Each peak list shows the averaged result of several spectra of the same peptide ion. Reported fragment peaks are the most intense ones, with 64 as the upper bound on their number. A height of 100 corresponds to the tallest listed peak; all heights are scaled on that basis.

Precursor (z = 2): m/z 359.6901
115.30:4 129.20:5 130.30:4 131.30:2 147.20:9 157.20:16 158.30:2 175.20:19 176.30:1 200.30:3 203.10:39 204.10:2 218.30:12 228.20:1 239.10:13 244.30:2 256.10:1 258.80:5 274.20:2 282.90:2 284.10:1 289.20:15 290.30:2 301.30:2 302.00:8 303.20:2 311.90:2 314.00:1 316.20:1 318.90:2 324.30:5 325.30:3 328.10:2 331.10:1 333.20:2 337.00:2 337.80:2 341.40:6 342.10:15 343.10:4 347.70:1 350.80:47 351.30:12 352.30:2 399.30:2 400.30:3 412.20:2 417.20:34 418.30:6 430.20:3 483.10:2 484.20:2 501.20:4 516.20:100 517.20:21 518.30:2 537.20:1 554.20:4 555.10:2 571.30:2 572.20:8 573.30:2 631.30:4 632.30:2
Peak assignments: y5 = 516.20; parent-H2O++ = 350.80; b2 = 203.10; y4 = 417.20; y5 iso1 = 517.20; a2 = 175.20; y3 = 289.20; y2 = 218.30; y1 = 147.20; b6 = 572.20; b3 = 302.00; y4 iso1 = 418.30; y5++ = 258.80; b5 = 501.20; y6 = 631.30; b6-H2O = 554.20; b4 = 430.20; b4-H2O = 412.20; b5-H2O = 483.10; b6 iso1 = 573.30; y6 iso1 = 632.30
Best candidate: SDVQAAK
Estimated probability: 99%
Alternative assignments: none found
Modified residues: none
Elemental formula: C29H51N9O12
Calculated monoisotopic mass: 717.3657 Da
From protein: Major outer membrane lipoprotein Lpp (lpp, P69776)
Taxon: Escherichia coli

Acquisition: Sample: Escherichia coli. Fragmentation used: CID. Fragments were measured at unit resolution, so match them within 0.5 m/z.